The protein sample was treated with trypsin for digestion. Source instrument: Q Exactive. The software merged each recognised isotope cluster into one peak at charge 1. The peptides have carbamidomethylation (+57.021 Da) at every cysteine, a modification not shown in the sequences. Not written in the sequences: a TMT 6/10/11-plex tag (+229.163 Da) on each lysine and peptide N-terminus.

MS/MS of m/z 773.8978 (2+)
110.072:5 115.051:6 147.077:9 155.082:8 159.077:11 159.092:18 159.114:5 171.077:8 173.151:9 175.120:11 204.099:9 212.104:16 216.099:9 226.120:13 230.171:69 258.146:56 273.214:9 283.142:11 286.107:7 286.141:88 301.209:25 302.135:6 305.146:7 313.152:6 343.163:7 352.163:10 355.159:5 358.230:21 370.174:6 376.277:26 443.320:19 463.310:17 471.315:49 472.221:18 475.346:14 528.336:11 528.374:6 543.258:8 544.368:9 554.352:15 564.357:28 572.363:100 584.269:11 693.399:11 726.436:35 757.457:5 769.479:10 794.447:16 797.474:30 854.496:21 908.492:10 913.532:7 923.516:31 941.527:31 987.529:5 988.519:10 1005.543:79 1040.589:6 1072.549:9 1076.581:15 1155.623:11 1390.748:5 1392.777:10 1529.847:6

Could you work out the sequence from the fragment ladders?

At charge 2+, a precursor m/z of 773.8978 gives a neutral mass of 1545.781 Da.

y ladder as read from the C-terminus, with water plus a proton (19.018) as the base:
y 147.077: +128.059 = a gap, perhaps Q, or A + G
y 204.099: +57.022 = G
y 305.146: +101.047 = T
Remaining mass between the last y ion and MH+: 1241.64 = residues not identified by this step

Stepping through the b ions from the N-terminus, beginning from a proton (1.007):
b1 301.209: +300.202 = A with the terminal +229.16
b2 358.230: +57.021 = G
b3 471.315: +113.085 = L/I
b4 572.363: +101.048 = T
b6 726.436: +154.073 = a gap, perhaps G + P
b7 797.474: +71.038 = A
b8 854.496: +57.022 = G
b9 941.527: +87.031 = S
b10 1040.589: +99.062 = V
b11 1155.623: +115.034 = D

Given the precursor mass, the b ion at 1155.623 and the y ion at 305.146 break bonds that are 87.03 apart: S

Together the steps give AGLT{154.073}AGSVDSTG{128.059}, with each open stretch written as its mass. L = Leu or Ile.

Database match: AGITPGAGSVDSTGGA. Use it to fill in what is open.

Gap 154.073 -> PG (154.074)
Gap 128.059 -> GA (128.059)
The whole peptide comes to 1545.784 Da, against 1545.781 measured.

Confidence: secure, 99%
Identified fragments: 147.077 -> y2, 204.099 -> y3, 216.099 -> int. AGS, 226.120 -> int. PGA, 230.171 -> cleaved tag, 273.214 -> a1, 283.142 -> int. PGAG, 301.209 -> b1, 302.135 -> int. SVD, 305.146 -> y4, 358.230 -> b2, 370.174 -> int. PGAGS, 443.320 -> a3, 471.315 -> b3, 544.368 -> a4, 554.352 -> b4-H2O, 572.363 -> b4, 726.436 -> b6, 769.479 -> a7, 797.474 -> b7, 854.496 -> b8, 913.532 -> a9, 923.516 -> b9-H2O, 941.527 -> b9, 1040.589 -> b10, 1155.623 -> b11